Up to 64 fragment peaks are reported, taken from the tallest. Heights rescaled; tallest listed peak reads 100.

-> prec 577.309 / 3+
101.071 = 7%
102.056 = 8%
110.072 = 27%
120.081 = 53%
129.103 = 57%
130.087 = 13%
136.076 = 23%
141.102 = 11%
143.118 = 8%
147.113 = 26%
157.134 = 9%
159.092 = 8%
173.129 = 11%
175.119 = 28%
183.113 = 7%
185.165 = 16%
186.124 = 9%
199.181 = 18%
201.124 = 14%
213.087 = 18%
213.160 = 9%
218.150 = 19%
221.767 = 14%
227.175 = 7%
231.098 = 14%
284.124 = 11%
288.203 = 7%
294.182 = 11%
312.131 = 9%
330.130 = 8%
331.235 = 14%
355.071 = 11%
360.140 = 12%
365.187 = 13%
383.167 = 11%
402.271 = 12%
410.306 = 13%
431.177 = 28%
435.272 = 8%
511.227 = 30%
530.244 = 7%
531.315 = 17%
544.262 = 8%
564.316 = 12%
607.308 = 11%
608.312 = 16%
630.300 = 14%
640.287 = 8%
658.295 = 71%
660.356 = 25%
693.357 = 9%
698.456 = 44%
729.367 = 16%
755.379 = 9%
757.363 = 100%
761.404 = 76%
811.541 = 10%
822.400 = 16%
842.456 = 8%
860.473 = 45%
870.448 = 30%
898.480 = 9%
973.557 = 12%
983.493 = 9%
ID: SSHAGAFVIVTEEAIAK
Chance of being right: 0.99
Calculated monoisotopic mass: 1728.9046 Da
Intensity explained: 68%
Bond coverage: 13 of 16
Source protein: Alanine--tRNA ligase, cytoplasmic (AARS1, P49588)
Stretches of unproven order: S1-H3, G5-A6
Ion assignments:
147.113 y1
218.150 y2
331.235 y3
402.271 y4
531.315 y5
660.356 y6
761.404 y7
860.473 y8
973.557 y9
312.131 b3
383.167 b4
511.227 b6
658.295 b7
757.363 b8
870.448 b9
129.103 y1-18
130.087 y1-17
201.124 y2-17
842.456 y8-18
640.287 b7-18
630.300 a7
729.367 a8
185.165 internal VI-28
213.087 internal TE-18
213.160 internal VI
231.098 internal TE
330.130 internal EEA
360.140 internal TEE
431.177 internal TEEA
102.056 imm(E)
110.072 imm(H)
120.081 imm(F)

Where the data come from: Species of origin: Homo sapiens. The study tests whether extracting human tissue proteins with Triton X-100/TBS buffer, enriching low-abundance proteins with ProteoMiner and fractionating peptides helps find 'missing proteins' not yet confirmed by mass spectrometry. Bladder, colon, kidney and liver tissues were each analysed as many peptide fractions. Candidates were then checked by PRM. Fragmented by HCD.